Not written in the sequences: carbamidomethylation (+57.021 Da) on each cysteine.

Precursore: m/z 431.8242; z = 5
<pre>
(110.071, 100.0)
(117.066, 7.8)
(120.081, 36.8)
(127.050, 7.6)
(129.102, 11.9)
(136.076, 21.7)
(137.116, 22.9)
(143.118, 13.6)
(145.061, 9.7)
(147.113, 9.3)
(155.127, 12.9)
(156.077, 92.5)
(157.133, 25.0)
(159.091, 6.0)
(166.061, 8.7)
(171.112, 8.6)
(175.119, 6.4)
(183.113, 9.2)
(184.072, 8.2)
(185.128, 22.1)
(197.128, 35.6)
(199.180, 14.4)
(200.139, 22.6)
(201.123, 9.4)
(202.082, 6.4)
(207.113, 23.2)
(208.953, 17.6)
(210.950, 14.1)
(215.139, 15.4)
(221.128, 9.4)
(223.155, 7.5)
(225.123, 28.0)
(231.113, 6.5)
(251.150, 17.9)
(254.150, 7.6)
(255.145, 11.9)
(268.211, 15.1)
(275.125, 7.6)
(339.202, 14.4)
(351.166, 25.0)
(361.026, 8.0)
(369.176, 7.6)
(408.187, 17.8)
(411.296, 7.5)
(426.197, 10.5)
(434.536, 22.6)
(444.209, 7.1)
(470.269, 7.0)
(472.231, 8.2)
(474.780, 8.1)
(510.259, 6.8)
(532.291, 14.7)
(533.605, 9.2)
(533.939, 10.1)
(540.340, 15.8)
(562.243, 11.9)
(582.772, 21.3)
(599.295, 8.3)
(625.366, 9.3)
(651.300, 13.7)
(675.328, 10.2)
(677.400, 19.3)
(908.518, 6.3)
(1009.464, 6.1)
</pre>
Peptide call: ELGSGLALIHHNTHLCFVH
Reliability: confident
Not ruled out: none
Monoisotopic mass: 2154.0793 Da; Matched intensity: 56%; Bonds covered: 9 of 18; Source protein: Receptor tyrosine-protein kinase erbB-2 (ERBB2, P04626); Location: 460-478; Protein's organism: Homo sapiens; Neutral mass: 2154.085 Da; Residues the ladder does not order: E1-G5, A7-L8, H11-H14, C16-F17
Interpreted peaks: 110.071 imm H, 117.066 int(GS-CO), 120.081 imm F, 127.050 int(GS-H2O), 143.118 int(LG-CO), 145.061 int(GS), 156.077 y1+, 157.133 int(LA-CO), 171.112 int(LG), 184.072 int(GSG-H2O), 185.128 int(LA), 202.082 int(GSG), 215.139 a2+, 223.155 int(IH-CO), 225.123 b2-H2O+, 251.150 int(IH), 255.145 y2+, 275.125 int(HH), 369.176 b4-H2O+, 411.296 int(LALI), 426.197 b5-H2O+, 434.536 y10+++, 444.209 b5+, 472.231 y11+++, 533.605 y13+++, 533.939 y13+++ iso1, 562.243 y4+, 582.772 y9++, 651.300 y10++, 675.328 y5+, 1009.464 y8-H2O+

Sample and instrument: Sample organism: Homo sapiens. The sample: material: breast tumour tissue (FFPE) spiked with super-SILAC mix. Fragmented by HCD.